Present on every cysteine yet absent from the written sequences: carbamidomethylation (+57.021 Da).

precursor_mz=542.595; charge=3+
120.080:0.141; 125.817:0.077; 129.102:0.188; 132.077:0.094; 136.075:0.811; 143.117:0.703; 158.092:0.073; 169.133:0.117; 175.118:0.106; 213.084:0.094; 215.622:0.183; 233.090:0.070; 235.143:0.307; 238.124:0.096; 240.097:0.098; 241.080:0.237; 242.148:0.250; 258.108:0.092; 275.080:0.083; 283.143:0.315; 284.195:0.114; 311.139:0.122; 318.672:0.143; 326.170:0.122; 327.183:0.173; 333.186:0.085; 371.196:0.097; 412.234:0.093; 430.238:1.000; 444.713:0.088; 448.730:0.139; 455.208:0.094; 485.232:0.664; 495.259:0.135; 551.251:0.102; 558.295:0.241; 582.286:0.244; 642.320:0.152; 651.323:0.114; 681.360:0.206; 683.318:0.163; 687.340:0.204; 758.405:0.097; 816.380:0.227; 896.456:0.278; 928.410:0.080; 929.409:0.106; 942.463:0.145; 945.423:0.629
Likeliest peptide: IQENPVEEEQPTGR
Confidence in the match: 99%
Share of listed intensity explained: 42%
Bond coverage: 10 of 13
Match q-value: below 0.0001
Protein: non-specific serine/threonine protein kinase (CELE_W04B5.5, Q9UA62)
Location: 191-204
Peaks accounted for: 175.118 y1 | 333.186 y3 | 430.238 y4 | 215.622 y4^2 | 558.295 y5 | 687.340 y6 | 816.380 y7 | 945.423 y8 | 242.148 b2 | 485.232 b4 | 582.286 b5 | 158.092 y1-17 | 240.097 QE-18 internal | 258.108 QE internal | 326.170 PVE internal | 455.208 PVEE internal

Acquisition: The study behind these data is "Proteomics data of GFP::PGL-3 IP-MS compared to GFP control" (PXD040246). The material is from Caenorhabditis elegans. The proteins underwent trypsin digestion. Data were collected with HCD fragmentation on Orbitrap Exploris 480.